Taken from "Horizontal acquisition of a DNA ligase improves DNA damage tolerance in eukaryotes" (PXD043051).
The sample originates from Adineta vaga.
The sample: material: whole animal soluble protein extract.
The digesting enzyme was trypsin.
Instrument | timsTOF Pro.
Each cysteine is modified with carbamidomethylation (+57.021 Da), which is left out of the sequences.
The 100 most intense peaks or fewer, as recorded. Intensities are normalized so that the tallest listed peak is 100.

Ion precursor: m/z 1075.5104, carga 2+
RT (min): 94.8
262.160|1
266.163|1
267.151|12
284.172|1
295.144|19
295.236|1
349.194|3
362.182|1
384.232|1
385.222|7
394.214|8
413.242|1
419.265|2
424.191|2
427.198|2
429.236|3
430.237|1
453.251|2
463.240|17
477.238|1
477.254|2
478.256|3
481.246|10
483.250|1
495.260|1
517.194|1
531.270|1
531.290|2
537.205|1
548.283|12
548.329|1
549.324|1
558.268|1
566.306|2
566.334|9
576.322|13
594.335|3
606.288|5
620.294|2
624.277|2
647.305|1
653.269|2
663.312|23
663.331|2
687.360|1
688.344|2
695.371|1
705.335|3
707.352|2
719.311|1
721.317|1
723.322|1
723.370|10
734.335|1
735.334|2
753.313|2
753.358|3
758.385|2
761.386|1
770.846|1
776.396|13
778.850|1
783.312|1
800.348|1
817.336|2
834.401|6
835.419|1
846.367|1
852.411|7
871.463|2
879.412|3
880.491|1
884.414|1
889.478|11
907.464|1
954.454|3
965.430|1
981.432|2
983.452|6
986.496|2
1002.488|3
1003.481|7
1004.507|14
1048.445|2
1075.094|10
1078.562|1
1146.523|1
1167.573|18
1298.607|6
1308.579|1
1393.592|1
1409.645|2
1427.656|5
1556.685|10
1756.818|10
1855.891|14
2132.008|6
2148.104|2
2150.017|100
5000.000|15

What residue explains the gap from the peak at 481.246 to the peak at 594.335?
That is a gap of 113.089, so it matches leucine or isoleucine (L/I) (residue mass 113.084).

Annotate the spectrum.
y2 +HK	284.17
y3 +T	385.22
y4 +Y	548.28
y5 +D	663.31
y6 +I	776.40
y7 +I	889.48
y8 +D	1004.51
y9 +Y	1167.57
y10 +M	1298.61
y11 +E	1427.66
y12 +E	1556.69
y12++	778.85
y14 +SI	1756.82
y15 +V	1855.89
b2 +FF	295.14
b3 +V	394.21
b4 +S	481.25
b5 +I	594.34
b6 +E	723.37
b7 +E	852.41
b8 +M	983.45
b9 +Y	1146.52
y2-H2O	266.16
y6-H2O	758.39
y7-H2O	871.46
y8-H2O	986.50
y11-H2O	1409.65
y11-H2O++	705.34
b4-H2O	463.24
b5-H2O	576.32
b7-H2O	834.40
a2	267.15
a4	453.25
a5	566.33
precursor	2150.02
internal VSIE	429.24
internal VSIE 13C	430.24

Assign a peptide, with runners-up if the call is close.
{"FFVSIEEMYDIIDYTHK": "confident"}

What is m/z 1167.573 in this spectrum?
The ion y9 accounts for m/z 1167.573: the last 9 residues (YDIIDYTHK), charge 1+.

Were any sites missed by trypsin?
Count: 0.

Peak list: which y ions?
y2, y3, y4, y5, y6, y7, y8, y9, y10, y11, y12, y14 and y15.

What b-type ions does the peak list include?
b2, b3, b4, b5, b6, b7, b8 and b9.